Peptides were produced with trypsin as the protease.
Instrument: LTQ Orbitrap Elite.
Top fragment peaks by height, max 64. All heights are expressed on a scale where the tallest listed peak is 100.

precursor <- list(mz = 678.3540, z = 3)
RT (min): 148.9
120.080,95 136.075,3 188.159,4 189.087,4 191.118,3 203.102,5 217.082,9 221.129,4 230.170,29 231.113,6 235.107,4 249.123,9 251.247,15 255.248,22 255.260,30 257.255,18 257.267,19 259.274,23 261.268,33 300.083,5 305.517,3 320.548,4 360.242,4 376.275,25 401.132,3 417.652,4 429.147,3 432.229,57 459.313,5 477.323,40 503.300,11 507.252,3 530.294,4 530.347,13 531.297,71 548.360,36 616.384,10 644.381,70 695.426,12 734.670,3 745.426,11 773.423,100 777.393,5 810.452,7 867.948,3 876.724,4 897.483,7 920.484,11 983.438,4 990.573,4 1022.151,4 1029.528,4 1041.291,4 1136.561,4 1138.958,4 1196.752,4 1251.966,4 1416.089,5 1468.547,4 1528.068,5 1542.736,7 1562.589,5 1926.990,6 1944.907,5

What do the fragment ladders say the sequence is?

Precursor m/z = 678.3540, charge = 3+, neutral mass = 2032.040 Da.

y series read C-terminus first; origin at water plus a proton (19.018):
y1 376.275: +357.257 = K(+229.16)
y2 477.323: +101.048 = T
y3 548.360: +71.037 = A
y4 695.426: +147.066 = F
y5 810.452: +115.026 = D
y6 897.483: +87.031 = S
Whole peptide (MH+) minus the last y ion: 1135.56 = an unassigned stretch

b ions: N-terminus first, starting mass one proton (1.007):
b2 432.229: +431.222 = a gap consistent with A + M, or D + S, after taking off the terminal +229.16
b3 531.297: +99.068 = V
b4 644.381: +113.084 = L/I
b5 773.423: +129.042 = E
b6 920.484: +147.061 = F
b8 1136.561: +216.077 = a gap consistent with D + T, or E + S

Together the steps give [431.222 Da]VLEF[216.077 Da]SDFATK[TMT6plex], with each open stretch written as its mass. L stands for leucine or isoleucine, which have the same mass.

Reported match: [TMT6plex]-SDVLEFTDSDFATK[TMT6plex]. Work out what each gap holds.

[TMT6plex]-SD accounts for the 431.222 gap (calc. 431.222).
TD accounts for the 216.077 gap (calc. 216.075).
The peptide's calculated mass is 2032.041 Da.

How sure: high, 99%
Peak annotations: y1 376.275, y2 477.323, y3 548.360, y4 695.426, y5 810.452, y6 897.483, b2 432.229, b3 531.297, b4 644.381, b5 773.423, b6 920.484, b8 1136.561, y2-18 459.313, y3-18 530.347, a3 503.300, a4 616.384, a5 745.426, TD-28 internal 189.087, TD internal 217.082, FT-28 internal 221.129, FT-18 internal 231.113, FT internal 249.123, imm. F 120.080, tag ion 230.170